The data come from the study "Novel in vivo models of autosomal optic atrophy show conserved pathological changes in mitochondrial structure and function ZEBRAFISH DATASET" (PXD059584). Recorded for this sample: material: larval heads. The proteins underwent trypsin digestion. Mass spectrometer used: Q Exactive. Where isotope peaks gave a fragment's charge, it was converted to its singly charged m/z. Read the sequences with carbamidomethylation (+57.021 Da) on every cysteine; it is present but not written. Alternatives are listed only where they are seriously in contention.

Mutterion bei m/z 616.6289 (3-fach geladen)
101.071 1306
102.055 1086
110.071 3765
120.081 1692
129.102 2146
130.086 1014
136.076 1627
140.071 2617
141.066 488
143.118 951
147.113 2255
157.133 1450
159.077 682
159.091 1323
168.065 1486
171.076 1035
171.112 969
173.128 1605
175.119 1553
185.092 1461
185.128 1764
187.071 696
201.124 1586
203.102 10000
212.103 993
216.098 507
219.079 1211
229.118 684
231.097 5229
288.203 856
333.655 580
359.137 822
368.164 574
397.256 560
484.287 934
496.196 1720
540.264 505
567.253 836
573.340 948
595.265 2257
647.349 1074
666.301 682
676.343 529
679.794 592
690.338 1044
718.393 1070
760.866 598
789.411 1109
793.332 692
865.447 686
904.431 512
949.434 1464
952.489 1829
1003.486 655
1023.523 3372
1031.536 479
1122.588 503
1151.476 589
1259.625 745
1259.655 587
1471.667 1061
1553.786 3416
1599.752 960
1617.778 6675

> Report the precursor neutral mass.
Result 1846.865 Da; calc: (m/z − 1.00728) × 3.

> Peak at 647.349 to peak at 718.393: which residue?
Here the gap is 71.044, a match for alanine (A) with its residue mass of 71.037.

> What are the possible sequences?
TEPNM[+15.9949]HVASFAYSHIK
Confidence in the match: 0.99
Other possibilities: none found

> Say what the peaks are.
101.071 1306 ?
102.055 1086 immonium E
110.071 3765 immonium H
120.081 1692 immonium F
129.102 2146 y1-H2O
130.086 1014 y1-NH3
136.076 1627 immonium Y
140.071 2617 ?
141.066 488 internal AS-H2O
143.118 951 internal VA-CO
147.113 2255 y1
157.133 1450 ?
159.077 682 internal AS
159.091 1323 ?
168.065 1486 ?
171.076 1035 ?
171.112 969 internal VA
173.128 1605 ?
175.119 1553 ?
185.092 1461 ?
185.128 1764 ?
187.071 696 ?
201.124 1586 ?
203.102 10000 a2
212.103 993 internal PN
216.098 507 ?
219.079 1211 ?
229.118 684 ?
231.097 5229 b2
288.203 856 ?
333.655 580 ?
359.137 822 internal PNM[+15.9949]
368.164 574 ?
397.256 560 y3
484.287 934 y4
496.196 1720 internal PNM[+15.9949]H
540.264 505 ?
567.253 836 ?
573.340 948 ?
595.265 2257 internal PNM[+15.9949]HV
647.349 1074 y5
666.301 682 internal PNM[+15.9949]HVA
676.343 529 ?
679.794 592 ?
690.338 1044 ?
718.393 1070 y6
760.866 598 y13++
789.411 1109 ?
793.332 692 ?
865.447 686 y7
904.431 512 ?
949.434 1464 ?
952.489 1829 y8
1003.486 655 ?
1023.523 3372 y9
1031.536 479 ?
1122.588 503 y10
1151.476 589 ?
1259.625 745 ?
1259.655 587 y11
1471.667 1061 ?
1553.786 3416 y14-CH4SO
1599.752 960 y14-H2O
1617.778 6675 y14